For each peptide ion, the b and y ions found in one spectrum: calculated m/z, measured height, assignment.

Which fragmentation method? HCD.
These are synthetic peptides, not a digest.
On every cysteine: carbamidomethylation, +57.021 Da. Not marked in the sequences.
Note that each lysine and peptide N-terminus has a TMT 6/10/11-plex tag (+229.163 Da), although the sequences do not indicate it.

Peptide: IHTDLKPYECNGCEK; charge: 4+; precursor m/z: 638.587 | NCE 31
240.6602 2 b2^2+
291.1841 2 b3^2+
333.1781 5 y3^2+
343.2543 6 b1
348.6975 15 b4^2+
376.2757 37 y1
389.5815 19 b6^3+
405.2396 3 b5^2+
421.9324 2 b7^3+
476.2868 3 b8^3+
480.3132 7 b2
498.7256 3 y6^2+
505.3183 41 y2
519.3010 11 b9^3+
572.6445 7 b10^3+
583.8685 100 b6^2+
610.6589 5 b11^3+
619.3198 7 y11^3+
665.3490 14 y3
693.3050 6 y9^2+
696.3878 7 b4
713.9266 11 b8^2+
722.3704 17 y4
778.4479 21 b9^2+
836.4134 6 y5
858.4632 7 b10^2+
915.4847 8 b11^2+
943.9954 7 b12^2+
996.4440 3 y6
1385.6027 2 y9

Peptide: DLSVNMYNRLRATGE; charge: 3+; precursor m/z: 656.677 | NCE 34
148.0604 38 y1
205.0819 46 y2
306.1296 8 y3
345.1971 77 b1
458.2812 31 b2
533.2678 8 y5
545.3132 92 b3
644.3817 69 b4
646.3519 31 y6
661.8398 23 b9^2+
662.8250 15 y11^2+
718.3819 15 b10^2+
755.8752 15 y13^2+
758.4246 100 b5
812.4172 69 y14^2+
889.4651 38 b6

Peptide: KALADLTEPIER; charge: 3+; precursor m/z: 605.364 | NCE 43
175.1190 46 y1
257.6528 1 y4^2+
294.2177 15 b1^2+
304.1616 5 y2
329.7362 24 b2^2+
386.2783 19 b3^2+
417.2456 2 y3
421.7968 9 b4^2+
479.3103 100 b5^2+
514.2984 43 y4
535.8524 18 b6^2+
586.3762 14 b7^2+
587.4281 5 b1
643.3409 4 y5
650.8975 11 b8^2+
658.4652 3 b2
699.4238 1 b9^2+
744.3887 6 y6
771.5493 2 b3
857.4727 16 y7
957.6133 5 b5
972.4996 3 y8
1043.5367 5 y9
1156.6208 2 y10
1227.6580 3 y11

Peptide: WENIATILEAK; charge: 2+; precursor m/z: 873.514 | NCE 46
376.2757 39 y1
416.2495 61 b1
447.3128 40 y2
545.2921 80 b2
576.3555 15 y3
659.3350 100 b3
689.4395 12 y4
772.4191 31 b4
802.5236 3 y5
843.4562 26 b5
903.5712 3 y6
944.5039 13 b6
974.6083 2 y7
1057.5880 2 b7

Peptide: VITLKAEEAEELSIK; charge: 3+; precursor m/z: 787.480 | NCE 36
329.2386 72 b1
376.2757 88 y1
442.3227 39 b2
489.3598 34 y2
507.3598 33 b5^2+
542.8784 21 b6^2+
543.3704 32 b3
576.3918 75 y3
607.3997 59 b7^2+
656.4544 18 b4
671.9210 73 b8^2+
689.4759 48 y4
707.4395 40 b9^2+
771.9608 62 b10^2+
818.5185 35 y5
836.4821 100 b11^2+
852.9929 21 y11^2+
893.0241 51 b12^2+
909.5349 19 y12^2+
936.5402 38 b13^2+
947.5611 28 y6
960.0587 42 y13^2+
993.0822 6 b14^2+
1013.7123 7 b5
1016.6007 69 y14^2+
1018.5982 38 y7
1147.6407 25 y8
1213.7920 4 b7
1276.6833 17 y9
1342.8346 4 b8
1347.7205 27 y10
1413.8717 4 b9
1542.9143 7 b10
1671.9569 6 b11
1785.0410 3 b12

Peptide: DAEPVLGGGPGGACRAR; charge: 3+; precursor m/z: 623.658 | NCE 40
175.1190 18 y1
201.6322 1 y3^2+
246.1561 5 y2
345.1971 13 b1
345.6768 1 y6^2+
402.2572 1 y3
416.2343 18 b2
422.7140 10 y8^2+
451.2247 7 y9^2+
479.7354 4 y10^2+
508.2462 9 y11^2+
545.2769 100 b3
564.7882 6 y12^2+
614.3224 2 y13^2+
642.3297 20 b4
662.8488 24 y14^2+
690.3464 1 y6
727.3701 2 y15^2+
741.3980 40 b5
747.3679 2 y7
762.8886 14 y16^2+
812.4092 3 b15^2+
844.4207 3 y8
847.9277 2 b16^2+
854.4821 5 b6
901.4421 2 y9
911.5035 3 b7
958.4636 2 y10
968.5250 3 b8
1015.4850 7 y11
1025.5465 5 b9
1128.5691 4 y12
1307.6793 3 b13
1324.6903 1 y14

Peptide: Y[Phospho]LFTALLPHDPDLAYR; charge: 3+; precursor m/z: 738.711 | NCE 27
175.1190 4 y1
338.1823 1 y2
473.1999 1 b1
493.7382 13 y8^2+
522.3035 12 y4
542.2645 100 y9^2+
586.2839 2 b2
598.8066 14 y10^2+
655.3486 2 y11^2+
683.3621 5 b9^2+
690.8671 2 y12^2+
734.3832 40 y6
740.8756 18 b10^2+
741.3910 28 y13^2+
834.4000 4 b4
846.9154 5 b12^2+
849.4101 13 y7
905.4371 25 b5
986.4690 7 y8
1018.5212 30 b6
1020.5077 8 b15^2+
1083.5217 41 y9
1131.6052 31 b7
1196.6058 2 y10

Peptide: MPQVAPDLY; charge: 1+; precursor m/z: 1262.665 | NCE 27
361.2107 21 b1
458.2635 2 b2
507.2449 9 y4
578.2820 6 y5
586.3220 16 b3
677.3505 1 y6
685.3904 47 b4
756.4276 100 b5
853.4803 1 b6
902.4618 38 y8
968.5073 32 b7
1081.5913 19 b8

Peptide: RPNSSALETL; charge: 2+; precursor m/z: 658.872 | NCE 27
132.1019 7 y1
233.1496 33 y2
362.1922 4 y3
386.2192 3 b5^2+
386.2713 9 b1
421.7377 8 b6^2+
478.2798 21 b7^2+
542.8011 100 b8^2+
593.3249 94 b9^2+
597.3670 2 b3
842.4682 5 b6
931.4731 2 y9
955.5522 10 b7
1084.5948 17 b8
1185.6425 2 b9

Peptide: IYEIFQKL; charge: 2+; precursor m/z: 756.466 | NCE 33
343.2543 100 b1
489.3598 29 y2
506.3176 32 b2
617.4184 25 y3
635.3602 56 b3
690.9182 71 b7^2+
748.4443 60 b4
764.4868 55 y4
877.5709 29 y5
895.5127 18 b5
1006.6135 19 y6
1023.5712 16 b6
1169.6768 59 y7

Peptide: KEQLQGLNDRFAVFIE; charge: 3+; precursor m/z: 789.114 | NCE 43
148.0604 28 y1
261.1445 25 y2
294.2177 19 b1^2+
358.7390 80 b2^2+
422.7683 100 b3^2+
479.3103 31 b4^2+
543.3396 43 b5^2+
571.8503 43 b6^2+
587.4281 23 b1
628.3923 18 b7^2+
685.4138 17 b8^2+
716.4707 17 b2
742.9273 31 b9^2+
820.9778 7 b10^2+
844.5293 15 b3
881.4880 27 y7
894.5121 5 b11^2+
930.0306 9 b12^2+
957.6133 8 b4
979.5648 5 b13^2+
1085.6719 9 b5
1110.5579 4 y9
1142.6934 3 b6
1255.7775 3 b7
1280.6633 10 y11
1408.7219 5 y12
1484.8473 3 b9

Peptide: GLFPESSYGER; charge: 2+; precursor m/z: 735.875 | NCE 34
175.1190 66 y1
287.1917 38 b1
304.1616 3 y2
361.1830 6 y3
400.2757 82 b2
462.7065 3 y8^2+
524.2463 6 y4
536.2407 3 y9^2+
547.3442 100 b3
611.2784 6 y5
644.3969 2 b4
698.3104 46 y6
773.4395 32 b5
827.3530 3 y7
860.4716 12 b6
924.4058 63 y8
947.5035 19 b7
1071.4741 27 y9
1110.5669 8 b8
1167.5884 7 b9
1184.5582 8 y10
1296.6310 17 b10

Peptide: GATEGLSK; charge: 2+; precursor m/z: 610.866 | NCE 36
287.1917 34 b1
358.2288 49 b2
376.2757 65 y1
459.2765 21 b3
463.3078 56 y2
576.3918 14 y3
588.3190 85 b4
633.4133 100 y4
645.3405 17 b5
758.4246 47 b6
762.4559 40 y5
845.4566 17 b7
863.5035 66 y6